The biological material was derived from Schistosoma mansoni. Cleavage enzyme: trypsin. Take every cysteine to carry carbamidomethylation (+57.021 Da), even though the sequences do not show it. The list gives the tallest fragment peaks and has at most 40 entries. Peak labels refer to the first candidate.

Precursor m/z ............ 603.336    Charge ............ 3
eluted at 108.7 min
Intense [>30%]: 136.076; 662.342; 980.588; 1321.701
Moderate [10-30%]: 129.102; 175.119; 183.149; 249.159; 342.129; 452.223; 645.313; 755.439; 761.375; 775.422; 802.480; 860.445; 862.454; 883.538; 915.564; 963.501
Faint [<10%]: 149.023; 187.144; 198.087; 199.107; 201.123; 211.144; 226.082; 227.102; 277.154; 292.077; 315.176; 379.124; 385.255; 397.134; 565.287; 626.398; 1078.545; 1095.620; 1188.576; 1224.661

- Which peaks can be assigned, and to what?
  175.119 y1 +R, 385.255 y3 +PI, 626.398 y5 +QL, 755.439 y6 +E, 883.538 y7 +K, 980.588 y8 +P, 1095.620 y9 +D, 1224.661 y10 +E, 1321.701 y11 +P, 277.154 b2 +IY, 249.159 a2, 183.149 PL-CO internal, 199.107 PE-CO internal, 211.144 PL internal, 227.102 PE internal, 342.129 PED internal, 136.076 immonium Y

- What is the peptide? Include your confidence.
  IYPLPEDPKEQLPIR - 0.99
Probable co-eluting peptide: QDTSIPWGFR, charge 2, m/z 603.80; its peaks: 565.287 y4, 662.342 y5, 775.422 y6, 862.454 y7, 963.501 y8